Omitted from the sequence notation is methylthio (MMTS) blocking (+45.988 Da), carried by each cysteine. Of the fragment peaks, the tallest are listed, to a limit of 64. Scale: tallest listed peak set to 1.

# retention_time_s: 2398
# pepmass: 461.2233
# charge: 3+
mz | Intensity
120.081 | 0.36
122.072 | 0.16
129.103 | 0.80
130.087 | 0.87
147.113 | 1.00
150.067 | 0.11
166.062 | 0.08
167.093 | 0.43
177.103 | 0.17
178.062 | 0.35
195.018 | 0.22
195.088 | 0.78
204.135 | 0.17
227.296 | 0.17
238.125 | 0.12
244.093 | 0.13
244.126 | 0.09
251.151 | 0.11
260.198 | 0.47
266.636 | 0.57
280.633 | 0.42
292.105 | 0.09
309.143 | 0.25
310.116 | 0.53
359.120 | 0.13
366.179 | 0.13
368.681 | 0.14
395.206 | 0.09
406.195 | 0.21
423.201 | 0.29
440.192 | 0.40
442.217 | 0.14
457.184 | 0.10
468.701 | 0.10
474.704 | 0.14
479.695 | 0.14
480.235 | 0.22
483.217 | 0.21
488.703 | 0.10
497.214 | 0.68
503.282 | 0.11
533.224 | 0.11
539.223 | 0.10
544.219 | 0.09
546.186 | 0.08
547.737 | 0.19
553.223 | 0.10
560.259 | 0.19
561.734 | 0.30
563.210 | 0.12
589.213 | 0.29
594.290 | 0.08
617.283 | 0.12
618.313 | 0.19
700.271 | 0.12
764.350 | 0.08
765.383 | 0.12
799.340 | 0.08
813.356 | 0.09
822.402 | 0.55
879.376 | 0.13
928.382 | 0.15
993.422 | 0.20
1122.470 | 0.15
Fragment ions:
120.081	imm F
129.103	y1-H2O
130.087	y1-NH3
147.113	y1
167.093	a2
195.088	b2
244.093	int(NE)
251.151	int(IH)
260.198	y2
280.633	b5^2
292.105	b3-H2O
309.143	b6^2
310.116	b3
359.120	int(DNE)
366.179	int(HDI)
395.206	a4
423.201	b4
440.192	b8^2
442.217	y11^3
457.184	int(HGFD)
480.235	y8^2
488.703	b9-NH3^2
497.214	b9^2
503.282	y4
553.223	b10-NH3^2
560.259	b5
561.734	b10^2
594.290	y10^2
617.283	b6
618.313	y5
764.350	b7
765.383	y6
822.402	y7
879.376	b8
993.422	b9
1122.470	b10
Suggested sequence: GHDIHGFDNEIK (confidence 99%)
Mods: none | Molecular formula: C60H88N18O20 | Calculated monoisotopic mass: 1380.6422 Da | Precursor error: +4.2 ppm | Explained intensity: 70% | Bond coverage: 11 of 11 | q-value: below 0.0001 | Protein match: Probable disease resistance protein At5g45490 (At5g45490, Q9FHI7) | Precursor neutral mass: 1380.648 Da | Order not shown by the fragments: none

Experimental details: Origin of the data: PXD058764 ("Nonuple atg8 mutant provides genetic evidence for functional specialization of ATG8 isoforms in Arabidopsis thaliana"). The sample was sourced from Arabidopsis thaliana. Sample details: strain: Col-0; material: seedlings, 7-day-old; extract: streptavidin pull-down of biotinylated proteins, on-bead trypsin digest. The proteins underwent trypsin digestion. Acquisition: HCD on Orbitrap Exploris 480.